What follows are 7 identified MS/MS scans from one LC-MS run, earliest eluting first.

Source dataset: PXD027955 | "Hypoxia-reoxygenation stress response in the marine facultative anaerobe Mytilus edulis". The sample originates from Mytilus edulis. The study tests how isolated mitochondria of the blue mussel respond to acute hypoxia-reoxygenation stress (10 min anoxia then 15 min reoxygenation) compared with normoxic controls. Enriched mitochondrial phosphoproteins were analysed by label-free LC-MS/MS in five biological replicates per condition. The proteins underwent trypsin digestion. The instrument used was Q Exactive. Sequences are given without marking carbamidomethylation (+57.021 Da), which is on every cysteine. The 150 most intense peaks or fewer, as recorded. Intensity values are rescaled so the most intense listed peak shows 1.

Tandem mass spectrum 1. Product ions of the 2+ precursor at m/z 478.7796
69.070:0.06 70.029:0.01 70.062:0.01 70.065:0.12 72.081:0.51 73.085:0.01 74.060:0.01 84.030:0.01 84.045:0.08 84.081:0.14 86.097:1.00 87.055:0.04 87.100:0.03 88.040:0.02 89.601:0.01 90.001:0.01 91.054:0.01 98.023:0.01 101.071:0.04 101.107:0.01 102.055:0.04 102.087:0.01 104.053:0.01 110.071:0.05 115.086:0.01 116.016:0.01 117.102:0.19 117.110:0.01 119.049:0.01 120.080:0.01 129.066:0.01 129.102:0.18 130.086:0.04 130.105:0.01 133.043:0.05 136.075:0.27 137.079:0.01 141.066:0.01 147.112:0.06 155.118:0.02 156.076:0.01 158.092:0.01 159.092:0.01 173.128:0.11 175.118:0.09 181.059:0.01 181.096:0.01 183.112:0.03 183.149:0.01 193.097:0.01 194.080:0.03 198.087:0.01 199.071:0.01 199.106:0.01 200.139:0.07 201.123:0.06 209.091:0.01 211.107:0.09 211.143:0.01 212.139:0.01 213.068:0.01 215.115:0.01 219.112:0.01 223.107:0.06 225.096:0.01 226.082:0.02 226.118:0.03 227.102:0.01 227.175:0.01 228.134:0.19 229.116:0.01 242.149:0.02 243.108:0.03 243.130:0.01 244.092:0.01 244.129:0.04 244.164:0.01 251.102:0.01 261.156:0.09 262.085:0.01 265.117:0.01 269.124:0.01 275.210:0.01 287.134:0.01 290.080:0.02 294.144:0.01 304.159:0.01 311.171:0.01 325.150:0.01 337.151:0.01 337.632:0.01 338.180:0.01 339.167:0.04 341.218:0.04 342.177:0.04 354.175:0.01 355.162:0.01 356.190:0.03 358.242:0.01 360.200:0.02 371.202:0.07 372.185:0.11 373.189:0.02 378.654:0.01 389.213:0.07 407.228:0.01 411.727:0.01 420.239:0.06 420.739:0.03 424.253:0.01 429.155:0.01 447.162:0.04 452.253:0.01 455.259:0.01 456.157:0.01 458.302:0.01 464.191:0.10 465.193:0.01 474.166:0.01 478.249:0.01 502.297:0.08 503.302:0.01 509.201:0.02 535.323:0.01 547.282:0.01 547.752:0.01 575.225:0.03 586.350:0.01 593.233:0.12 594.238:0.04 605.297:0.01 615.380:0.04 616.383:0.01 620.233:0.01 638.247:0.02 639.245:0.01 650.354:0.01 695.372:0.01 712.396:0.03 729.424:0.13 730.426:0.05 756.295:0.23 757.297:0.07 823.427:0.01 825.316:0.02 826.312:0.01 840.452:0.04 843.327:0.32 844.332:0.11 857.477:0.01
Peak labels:
imm. V: 72.081
imm. V isotope: 73.085
imm. Q-NH3: 84.045
imm. K-NH3: 84.081
imm. L/I: 86.097
imm. N: 87.055
imm. L/I isotope: 87.100
imm. Q: 101.071
imm. K: 101.107
y1-H2O+: 129.102
y1-NH3+: 130.086
y1-H2O+ isotope: 130.105
y1+: 147.112
a2+: 200.139
b2-NH3+: 211.107
internal QN-CO: 215.115
internal LI: 227.175
b2+: 228.134
internal IQ: 242.149
internal QN: 243.108
y2-NH3+: 244.129
y2+: 261.156
b3-NH3+: 325.150
internal NLI: 341.218
b3+: 342.177
internal QNL: 356.190
y3-H2O+: 371.202
y3-NH3+: 372.185
y3-NH3+ isotope: 373.189
y3+: 389.213
b4+: 455.259
y4+: 502.297
y4+ isotope: 503.302
y5+: 615.380
y5+ isotope: 616.383
y6-NH3+: 712.396
y6+: 729.424
y6+ isotope: 730.426
y7-NH3+: 840.452
y7+: 857.477
Suggested sequence: VQNLIQNK
Estimated confidence: high
Modified residues: none
Intensity explained: 53%
Bond coverage: 7 of 7
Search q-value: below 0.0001
Source protein: Vitellogenin (MEDL_8662, A0A8S3QDI8)
Position in protein: 1741-1748
Neutral mass: 955.545 Da

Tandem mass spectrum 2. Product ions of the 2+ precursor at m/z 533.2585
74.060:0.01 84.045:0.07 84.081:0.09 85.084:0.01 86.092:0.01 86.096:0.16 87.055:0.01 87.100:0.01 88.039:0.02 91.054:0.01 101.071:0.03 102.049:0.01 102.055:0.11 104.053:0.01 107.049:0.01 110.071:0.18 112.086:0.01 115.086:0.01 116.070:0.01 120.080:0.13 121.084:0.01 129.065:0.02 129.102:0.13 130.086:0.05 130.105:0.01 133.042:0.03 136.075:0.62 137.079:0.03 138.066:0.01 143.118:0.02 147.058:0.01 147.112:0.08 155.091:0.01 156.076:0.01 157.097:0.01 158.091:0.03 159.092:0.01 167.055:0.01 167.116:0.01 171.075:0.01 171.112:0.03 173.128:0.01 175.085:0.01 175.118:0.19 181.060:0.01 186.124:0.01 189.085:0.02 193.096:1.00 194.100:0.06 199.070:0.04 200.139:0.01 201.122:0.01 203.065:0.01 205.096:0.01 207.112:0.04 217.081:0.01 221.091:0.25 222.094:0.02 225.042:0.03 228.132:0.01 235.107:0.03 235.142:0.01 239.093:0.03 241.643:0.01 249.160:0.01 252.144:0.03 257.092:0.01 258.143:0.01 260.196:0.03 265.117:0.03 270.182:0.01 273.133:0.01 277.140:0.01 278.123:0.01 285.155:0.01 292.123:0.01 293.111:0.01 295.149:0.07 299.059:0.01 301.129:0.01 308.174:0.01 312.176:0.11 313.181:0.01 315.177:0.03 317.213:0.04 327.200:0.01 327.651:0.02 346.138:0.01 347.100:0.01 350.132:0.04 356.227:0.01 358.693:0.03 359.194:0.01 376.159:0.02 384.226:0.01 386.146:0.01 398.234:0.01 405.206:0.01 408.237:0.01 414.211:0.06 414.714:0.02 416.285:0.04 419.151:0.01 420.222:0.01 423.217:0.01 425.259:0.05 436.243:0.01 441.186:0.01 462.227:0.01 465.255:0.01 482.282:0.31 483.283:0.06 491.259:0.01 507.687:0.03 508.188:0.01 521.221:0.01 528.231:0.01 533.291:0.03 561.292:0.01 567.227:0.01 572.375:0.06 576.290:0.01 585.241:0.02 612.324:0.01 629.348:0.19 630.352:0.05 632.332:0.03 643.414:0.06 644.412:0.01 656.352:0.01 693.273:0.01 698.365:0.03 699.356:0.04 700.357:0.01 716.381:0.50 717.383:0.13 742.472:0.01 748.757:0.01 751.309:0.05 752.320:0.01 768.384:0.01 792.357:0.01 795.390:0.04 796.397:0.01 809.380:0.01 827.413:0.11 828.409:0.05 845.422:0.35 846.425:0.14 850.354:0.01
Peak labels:
imm. E-H2O: 84.045
imm. L/I: 86.096
imm. L/I isotope: 87.100
imm. E: 102.055
imm. H: 110.071
imm. R-NH3: 112.086
imm. F: 120.080
imm. F isotope: 121.084
imm. Y: 136.075
imm. Y isotope: 137.079
internal GL-CO: 143.118
y1-NH3+: 158.091
internal GL: 171.112
y1+: 175.118
internal ES-CO: 189.085
a2+: 193.096
a2+ isotope: 194.100
internal ES-H2O: 199.070
internal FG: 205.096
internal SF-CO: 207.112
internal ES: 217.081
b2+: 221.091
b2+ isotope: 222.094
internal SF: 235.107
y4++: 241.643
internal YE-CO: 265.117
internal YE: 293.111
y2-NH3+: 295.149
y2+: 312.176
y2+ isotope: 313.181
y5++: 315.177
b3+: 350.132
y6++: 358.693
y6++ isotope: 359.194
y3-NH3+: 408.237
y7-H2O++: 414.211
y7-H2O++ isotope: 414.714
b4-H2O+: 419.151
y7++: 423.217
y3+: 425.259
y4-NH3+: 465.255
y4+: 482.282
y4+ isotope: 483.283
y5-NH3+: 612.324
y5+: 629.348
y5+ isotope: 630.352
y6-H2O+: 698.365
y6-NH3+: 699.356
y6-NH3+ isotope: 700.357
y6+: 716.381
y6+ isotope: 717.383
y7-H2O+: 827.413
y7+: 845.422
y7+ isotope: 846.425
Suggested sequence: GYESFGLHR
Estimated confidence: high
Modified residues: none
Intensity explained: 77%
Bond coverage: 7 of 8
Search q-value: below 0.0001
Source protein: 1,4-alpha-glucan branching enzyme (MEDL_23370, A0A8S3RKR2)
Position in protein: 57-65
Neutral mass: 1064.502 Da

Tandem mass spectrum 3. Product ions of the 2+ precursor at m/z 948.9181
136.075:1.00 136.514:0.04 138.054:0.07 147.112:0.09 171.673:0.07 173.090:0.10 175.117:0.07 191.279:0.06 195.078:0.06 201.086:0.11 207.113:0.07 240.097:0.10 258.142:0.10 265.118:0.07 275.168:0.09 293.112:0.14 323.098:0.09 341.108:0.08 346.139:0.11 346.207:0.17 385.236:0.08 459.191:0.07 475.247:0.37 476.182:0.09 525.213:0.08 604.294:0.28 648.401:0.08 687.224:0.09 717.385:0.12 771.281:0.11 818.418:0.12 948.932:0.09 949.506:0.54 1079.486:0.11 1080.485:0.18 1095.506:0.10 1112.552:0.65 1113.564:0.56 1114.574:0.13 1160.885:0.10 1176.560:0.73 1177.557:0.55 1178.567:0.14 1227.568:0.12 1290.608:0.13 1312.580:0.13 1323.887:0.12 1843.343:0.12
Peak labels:
imm. Y: 136.075
y1+: 147.112
a2+: 173.090
b2+: 201.086
y2-NH3+: 258.142
internal YE-CO: 265.118
y2+: 275.168
internal YE: 293.112
b3-H2O+: 346.139
y3+: 346.207
y4+: 475.247
y5+: 604.294
y6+: 717.385
y7+: 818.418
y9+: 1079.486
y10-CH4SO+: 1112.552
y10-CH4SO+ isotope: 1113.564
y10-CH4SO+ 2nd isotope: 1114.574
y10+: 1176.560
y10+ isotope: 1177.557
y10+ 2nd isotope: 1178.567
y11+: 1290.608
Suggested sequence: EAYENNPNM[Oxidation]TLEEAQK
Estimated confidence: high
Modified residues: oxidation on M9
Intensity explained: 67%
Bond coverage: 11 of 15
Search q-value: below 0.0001
Source protein: Proteasome subunit beta (MEDL_16952, A0A8S3RB77)
Position in protein: 195-210
Neutral mass: 1895.822 Da

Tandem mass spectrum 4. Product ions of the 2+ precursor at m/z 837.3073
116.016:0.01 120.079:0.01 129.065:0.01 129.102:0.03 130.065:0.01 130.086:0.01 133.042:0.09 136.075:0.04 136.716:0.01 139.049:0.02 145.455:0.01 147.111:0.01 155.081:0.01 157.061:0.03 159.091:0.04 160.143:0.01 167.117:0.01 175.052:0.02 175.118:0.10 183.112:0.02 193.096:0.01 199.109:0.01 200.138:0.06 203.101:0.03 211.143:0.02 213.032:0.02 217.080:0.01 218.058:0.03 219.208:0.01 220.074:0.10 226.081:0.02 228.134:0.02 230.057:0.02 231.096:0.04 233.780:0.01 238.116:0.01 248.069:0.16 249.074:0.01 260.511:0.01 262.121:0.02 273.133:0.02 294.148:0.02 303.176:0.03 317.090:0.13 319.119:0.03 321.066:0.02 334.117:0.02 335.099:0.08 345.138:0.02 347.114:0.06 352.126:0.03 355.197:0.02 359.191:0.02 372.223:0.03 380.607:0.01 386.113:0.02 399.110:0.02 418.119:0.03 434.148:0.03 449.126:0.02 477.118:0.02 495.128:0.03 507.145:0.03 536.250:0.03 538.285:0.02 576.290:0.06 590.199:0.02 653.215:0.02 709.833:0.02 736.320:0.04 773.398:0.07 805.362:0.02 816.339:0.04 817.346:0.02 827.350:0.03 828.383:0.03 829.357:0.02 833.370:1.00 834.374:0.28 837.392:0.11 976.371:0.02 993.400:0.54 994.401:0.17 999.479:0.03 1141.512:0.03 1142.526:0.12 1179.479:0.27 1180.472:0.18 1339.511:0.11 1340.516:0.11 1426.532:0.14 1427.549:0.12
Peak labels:
a1+: 133.042
imm. W: 159.091
y1+: 175.118
a2+: 220.074
b2-H2O+: 230.057
b2+: 248.069
b2+ isotope: 249.074
y2+: 303.176
b3-H2O+: 317.090
internal CW-CO: 319.119
internal CC: 321.066
b3+: 335.099
internal CW: 347.114
internal CPC: 418.119
internal SCW: 434.148
b4-H2O+: 477.118
b4+: 495.128
internal CWC: 507.145
y4+: 576.290
y5+: 736.320
y6-NH3+: 816.339
y6-NH3+ isotope: 817.346
y6+: 833.370
y6+ isotope: 834.374
y7-NH3+: 976.371
y7+: 993.400
y7+ isotope: 994.401
y8+: 1179.479
y8+ isotope: 1180.472
y9+: 1339.511
y9+ isotope: 1340.516
y10+: 1426.532
Suggested sequence: CSSCWCPCCLQR
Estimated confidence: high
Modified residues: only the fixed ones
Intensity explained: 72%
Bond coverage: 9 of 11
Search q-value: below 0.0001
Source protein: Phospholipid scramblase (MEDL_49579, A0A8S3U0V9)
Position in protein: 128-139
Neutral mass: 1672.600 Da

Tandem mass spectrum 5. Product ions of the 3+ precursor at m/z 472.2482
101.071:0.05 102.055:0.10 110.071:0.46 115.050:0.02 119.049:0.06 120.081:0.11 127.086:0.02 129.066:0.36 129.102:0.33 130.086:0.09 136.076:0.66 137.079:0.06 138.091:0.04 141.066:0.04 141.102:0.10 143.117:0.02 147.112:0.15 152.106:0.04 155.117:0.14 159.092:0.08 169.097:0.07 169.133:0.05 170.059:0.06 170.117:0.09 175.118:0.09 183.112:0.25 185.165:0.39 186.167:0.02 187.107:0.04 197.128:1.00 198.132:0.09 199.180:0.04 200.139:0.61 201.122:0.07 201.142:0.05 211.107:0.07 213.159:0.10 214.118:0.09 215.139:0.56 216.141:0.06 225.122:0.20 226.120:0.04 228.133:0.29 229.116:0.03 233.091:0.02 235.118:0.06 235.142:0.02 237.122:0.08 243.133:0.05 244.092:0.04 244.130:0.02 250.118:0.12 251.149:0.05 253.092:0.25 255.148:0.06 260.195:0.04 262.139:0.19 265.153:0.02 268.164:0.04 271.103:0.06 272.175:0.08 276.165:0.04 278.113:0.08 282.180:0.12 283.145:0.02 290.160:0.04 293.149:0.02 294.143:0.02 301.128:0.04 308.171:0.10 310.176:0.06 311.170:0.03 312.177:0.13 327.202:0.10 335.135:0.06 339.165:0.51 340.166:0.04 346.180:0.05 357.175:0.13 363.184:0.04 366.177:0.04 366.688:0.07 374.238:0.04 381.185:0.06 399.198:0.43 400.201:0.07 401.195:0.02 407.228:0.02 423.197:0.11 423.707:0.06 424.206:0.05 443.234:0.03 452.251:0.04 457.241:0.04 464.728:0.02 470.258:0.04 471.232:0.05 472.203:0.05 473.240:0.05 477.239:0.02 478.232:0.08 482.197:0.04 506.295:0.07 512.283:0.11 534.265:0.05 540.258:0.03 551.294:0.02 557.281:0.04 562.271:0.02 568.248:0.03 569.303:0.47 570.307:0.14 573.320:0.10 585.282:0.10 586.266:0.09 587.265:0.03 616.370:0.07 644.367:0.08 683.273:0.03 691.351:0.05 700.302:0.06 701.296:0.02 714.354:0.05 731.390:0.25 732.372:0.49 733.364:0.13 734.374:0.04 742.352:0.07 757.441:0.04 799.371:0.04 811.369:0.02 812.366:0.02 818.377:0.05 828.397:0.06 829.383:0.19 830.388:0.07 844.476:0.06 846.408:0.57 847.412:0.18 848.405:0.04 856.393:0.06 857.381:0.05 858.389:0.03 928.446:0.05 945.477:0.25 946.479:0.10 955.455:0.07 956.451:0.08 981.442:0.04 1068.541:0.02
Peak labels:
a1+: 102.055
imm. H: 110.071
y1-H2O+: 129.102
y1-NH3+: 130.086
imm. Y: 136.076
imm. Y isotope: 137.079
y1+: 147.112
internal LV-CO: 185.165
internal LV-CO isotope: 186.167
internal IN-CO: 200.139
internal IN-CO isotope: 201.142
internal LV: 213.159
internal VN: 214.118
a2+: 215.139
a2+ isotope: 216.141
b2-H2O+: 225.122
internal IN: 228.133
b2+: 243.133
y2-H2O+: 244.130
internal NY-CO: 250.118
internal LH: 251.149
internal HD: 253.092
y2+: 262.139
internal NY: 278.113
internal GLH: 308.171
internal NLV: 327.202
internal NYG: 335.135
b3-H2O+: 339.165
b3-H2O+ isotope: 340.166
b3+: 357.175
internal LHD: 366.177
y6++: 366.688
y3-H2O+: 381.185
y3+: 399.198
y3+ isotope: 400.201
internal GLHD: 423.197
y7++: 423.707
y7++ isotope: 424.206
b4-H2O+: 452.251
y8-NH3++: 464.728
b4+: 470.258
internal YGLH: 471.232
y4+: 512.283
y5-H2O+: 551.294
y5+: 569.303
y5+ isotope: 570.307
y6-H2O+: 714.354
y6+: 732.372
y7-H2O+: 828.397
y7-NH3+: 829.383
y7-NH3+ isotope: 830.388
y7+: 846.408
y7+ isotope: 847.412
y8-NH3+: 928.446
y8+: 945.477
y8+ isotope: 946.479
Suggested sequence: EINLVNYGLHDK
Estimated confidence: high
Modified residues: none
Intensity explained: 60%
Bond coverage: 10 of 11
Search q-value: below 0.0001
Source protein: Uncharacterized protein (MEDL_41114, A0A8S3TCP7)
Position in protein: 214-225
Neutral mass: 1413.723 Da

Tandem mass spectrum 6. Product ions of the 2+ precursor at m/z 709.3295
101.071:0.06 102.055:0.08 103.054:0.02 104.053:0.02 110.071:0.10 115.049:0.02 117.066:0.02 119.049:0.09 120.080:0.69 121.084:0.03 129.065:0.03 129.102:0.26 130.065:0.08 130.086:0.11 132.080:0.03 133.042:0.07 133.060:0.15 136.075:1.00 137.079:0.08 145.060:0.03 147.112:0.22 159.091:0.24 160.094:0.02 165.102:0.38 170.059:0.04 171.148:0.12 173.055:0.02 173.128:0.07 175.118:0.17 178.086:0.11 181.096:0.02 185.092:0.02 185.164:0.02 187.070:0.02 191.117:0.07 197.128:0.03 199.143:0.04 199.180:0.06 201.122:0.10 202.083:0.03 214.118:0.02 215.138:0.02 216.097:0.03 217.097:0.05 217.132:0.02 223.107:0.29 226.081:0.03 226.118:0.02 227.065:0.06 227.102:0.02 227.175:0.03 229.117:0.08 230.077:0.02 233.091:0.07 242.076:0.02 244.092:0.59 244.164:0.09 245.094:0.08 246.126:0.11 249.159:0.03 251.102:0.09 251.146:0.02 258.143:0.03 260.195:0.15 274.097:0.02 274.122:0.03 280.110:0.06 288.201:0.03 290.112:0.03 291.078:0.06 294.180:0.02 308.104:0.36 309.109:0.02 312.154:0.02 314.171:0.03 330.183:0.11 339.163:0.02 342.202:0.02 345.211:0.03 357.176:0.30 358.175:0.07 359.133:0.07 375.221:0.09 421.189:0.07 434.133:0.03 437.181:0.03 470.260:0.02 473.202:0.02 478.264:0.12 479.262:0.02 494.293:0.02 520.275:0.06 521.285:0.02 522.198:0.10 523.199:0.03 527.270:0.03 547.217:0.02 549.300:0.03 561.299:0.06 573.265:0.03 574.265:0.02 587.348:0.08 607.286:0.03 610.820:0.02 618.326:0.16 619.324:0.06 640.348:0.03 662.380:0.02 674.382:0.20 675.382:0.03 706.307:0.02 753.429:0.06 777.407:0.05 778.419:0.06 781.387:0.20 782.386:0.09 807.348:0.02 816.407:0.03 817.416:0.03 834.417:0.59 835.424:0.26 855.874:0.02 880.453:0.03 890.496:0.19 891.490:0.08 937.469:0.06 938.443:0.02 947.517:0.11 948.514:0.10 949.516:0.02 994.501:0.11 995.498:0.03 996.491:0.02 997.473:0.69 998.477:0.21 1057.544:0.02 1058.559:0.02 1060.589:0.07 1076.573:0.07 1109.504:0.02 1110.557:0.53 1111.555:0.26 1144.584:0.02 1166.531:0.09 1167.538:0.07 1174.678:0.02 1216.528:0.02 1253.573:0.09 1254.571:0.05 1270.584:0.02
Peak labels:
imm. E: 102.055
imm. F: 120.080
imm. F isotope: 121.084
imm. C(cam): 133.042
imm. Y: 136.075
imm. Y isotope: 137.079
y1+: 175.118
a2+: 280.110
y2+: 288.201
y5++: 294.180
b2+: 308.104
b2+ isotope: 309.109
b3+: 421.189
internal CSGE: 434.133
internal CLY: 437.181
y5+: 587.348
y6+: 674.382
y6+ isotope: 675.382
y7-H2O+: 816.407
y7-H2O+ isotope: 817.416
y7+: 834.417
y7+ isotope: 835.424
y8+: 997.473
y8+ isotope: 998.477
y9+: 1110.557
y9+ isotope: 1111.555
y10-NH3+: 1253.573
y10-NH3+ isotope: 1254.571
y10+: 1270.584
Suggested sequence: FCLYCSGEIIR
Estimated confidence: fairly high
Runners-up: YSGDGGVYGWDIK at M+1 - very low
More than one peptide fits the precursor and some of the fragments.
Modified residues: only the fixed ones
Intensity explained: 41%
Bond coverage: 8 of 10
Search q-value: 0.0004
Source protein: Peptidase M60 domain-containing protein (MEDL_24030, A0A8S3RKI2)
Position in protein: 160-170
Neutral mass: 1416.644 Da

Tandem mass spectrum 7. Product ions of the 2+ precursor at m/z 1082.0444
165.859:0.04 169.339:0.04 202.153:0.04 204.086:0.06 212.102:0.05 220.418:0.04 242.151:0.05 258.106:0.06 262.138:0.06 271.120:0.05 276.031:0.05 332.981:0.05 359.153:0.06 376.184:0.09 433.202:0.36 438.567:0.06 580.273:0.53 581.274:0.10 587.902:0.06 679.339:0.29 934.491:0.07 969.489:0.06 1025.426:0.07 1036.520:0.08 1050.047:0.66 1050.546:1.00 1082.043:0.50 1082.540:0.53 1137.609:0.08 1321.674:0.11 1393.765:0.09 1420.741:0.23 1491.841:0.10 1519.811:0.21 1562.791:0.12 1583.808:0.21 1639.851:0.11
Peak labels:
b3-CH4SO+: 212.102
y2+: 262.138
y3-NH3+: 359.153
y3+: 376.184
y4+: 433.202
y5+: 580.273
y5+ isotope: 581.274
y6+: 679.339
y9+: 934.491
parent-CH4SO++: 1050.047
parent-CH4SO++ isotope: 1050.546
parent++: 1082.043
parent++ isotope: 1082.540
b13-CH4SO+: 1321.674
b14-CH4SO+: 1420.741
b15-CH4SO+: 1519.811
b15+: 1583.808
Suggested sequence: GM[Oxidation]ALNLERDNVGVVVFGNDK
Estimated confidence: fairly high
Modified residues: oxidation on M2
Intensity explained: 80%
Bond coverage: 6 of 19
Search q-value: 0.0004
Neutral mass: 2162.074 Da